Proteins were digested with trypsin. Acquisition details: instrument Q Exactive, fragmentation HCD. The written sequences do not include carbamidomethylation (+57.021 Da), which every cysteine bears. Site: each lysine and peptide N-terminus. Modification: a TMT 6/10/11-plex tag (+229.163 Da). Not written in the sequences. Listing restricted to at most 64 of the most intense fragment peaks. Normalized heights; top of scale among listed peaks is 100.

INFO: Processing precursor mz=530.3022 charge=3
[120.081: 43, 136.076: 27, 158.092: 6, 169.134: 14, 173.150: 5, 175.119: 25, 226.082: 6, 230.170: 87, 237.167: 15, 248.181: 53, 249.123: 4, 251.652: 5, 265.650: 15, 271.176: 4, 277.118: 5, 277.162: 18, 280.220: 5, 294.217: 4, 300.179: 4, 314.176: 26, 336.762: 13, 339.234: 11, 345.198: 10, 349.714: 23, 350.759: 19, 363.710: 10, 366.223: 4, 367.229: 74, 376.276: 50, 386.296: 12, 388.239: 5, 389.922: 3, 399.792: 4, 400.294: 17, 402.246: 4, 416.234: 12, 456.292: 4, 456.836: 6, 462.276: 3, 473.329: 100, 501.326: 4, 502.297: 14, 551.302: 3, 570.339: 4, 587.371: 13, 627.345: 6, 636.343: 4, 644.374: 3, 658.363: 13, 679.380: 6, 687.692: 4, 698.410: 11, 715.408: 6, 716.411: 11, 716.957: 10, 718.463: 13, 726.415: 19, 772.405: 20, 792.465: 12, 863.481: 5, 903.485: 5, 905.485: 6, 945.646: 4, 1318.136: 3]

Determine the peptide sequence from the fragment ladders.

The uncharged mass of the precursor at m/z 530.3022 (3+) is 1587.885 Da.

y ladder as read from the C-terminus, with water plus a proton (19.018) as the base:
y1 376.276: +357.258 = K(+229.16)
y2 473.329: +97.053 = P
y3 587.371: +114.042 = N
y4 716.411: +129.040 = E
y5 863.481: +147.070 = F
Last y -> MH+ (whole peptide): 725.41 = an open gap

Start at 1.007 (a proton) and follow the b series from the N-terminus:
b1 367.229: +366.222 = H with the terminal +229.16
b3 627.345: +260.116 = a gap that fits L/I + M(+15.99), or P + Y (order open)
b4 726.415: +99.070 = V

Together the steps give H<260.116>VFENPK, with each open stretch written as its mass.

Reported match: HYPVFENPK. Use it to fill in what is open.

The gap of 260.116 is YP, calculated 260.116.
Whole peptide: calculated 1587.882 Da, measured 1587.885.

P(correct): 99%
Ion assignments: 473.329 -> y2; 230.170 -> cleaved tag; 367.229 -> b1; 376.276 -> y1; 120.081 -> immonium F; 136.076 -> immonium Y; 314.176 -> b3²⁺; 726.415 -> b4; 237.167 -> y2²⁺; 265.650 -> b2²⁺; 502.297 -> a2; 587.371 -> y3; 339.234 -> a1; 698.410 -> y4-H2O; 716.411 -> y4; 363.710 -> b4²⁺; 627.345 -> b3; 277.118 -> int. FE; 863.481 -> y5; 249.123 -> int. FE-CO